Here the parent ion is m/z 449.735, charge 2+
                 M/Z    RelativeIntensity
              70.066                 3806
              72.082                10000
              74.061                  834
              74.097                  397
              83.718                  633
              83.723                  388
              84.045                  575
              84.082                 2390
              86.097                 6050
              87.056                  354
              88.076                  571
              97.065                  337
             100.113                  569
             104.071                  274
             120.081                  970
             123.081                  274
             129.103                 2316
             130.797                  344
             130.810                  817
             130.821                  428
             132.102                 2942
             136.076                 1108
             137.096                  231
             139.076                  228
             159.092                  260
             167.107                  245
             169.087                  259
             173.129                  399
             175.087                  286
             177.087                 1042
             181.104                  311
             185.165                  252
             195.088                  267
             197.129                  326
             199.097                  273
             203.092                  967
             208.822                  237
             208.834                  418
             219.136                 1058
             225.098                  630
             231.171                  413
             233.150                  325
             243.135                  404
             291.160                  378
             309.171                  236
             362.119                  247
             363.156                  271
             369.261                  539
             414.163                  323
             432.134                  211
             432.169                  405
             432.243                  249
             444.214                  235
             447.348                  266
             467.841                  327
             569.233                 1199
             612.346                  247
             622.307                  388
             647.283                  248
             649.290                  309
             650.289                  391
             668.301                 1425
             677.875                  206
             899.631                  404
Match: SHGTADVVL (probable)
Modifications: none
Matched intensity: 45%
Bond coverage: 4 of 8
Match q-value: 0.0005
Source protein: Transmembrane protein 94 (TMEM94, Q12767)
Residues: 702-710
Protein's organism: Homo sapiens
Order taken from the database: S1-H2, G3-D6
Peak assignments: 72.082 imm(V) | 86.097 imm(L/I) | 132.102 y_1 | 668.301 b_7 | 569.233 b_6 | 74.061 imm(T) | 225.098 b_2 | 231.171 y_2 | 650.289 b_7-H2O | 195.088 internal HG

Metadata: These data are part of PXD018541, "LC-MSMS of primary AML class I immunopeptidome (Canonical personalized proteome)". The analysed material came from Homo sapiens. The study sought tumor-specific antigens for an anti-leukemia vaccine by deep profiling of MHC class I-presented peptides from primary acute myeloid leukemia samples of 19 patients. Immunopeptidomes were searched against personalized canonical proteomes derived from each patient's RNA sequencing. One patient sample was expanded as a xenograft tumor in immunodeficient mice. Conditions of this sample: material: leukemic blasts; clinical group: acute myeloid leukemia; extract: MHC class I peptides. No enzymatic digestion preceded the measurement of these peptides. Note that the instrument was Q Exactive HF.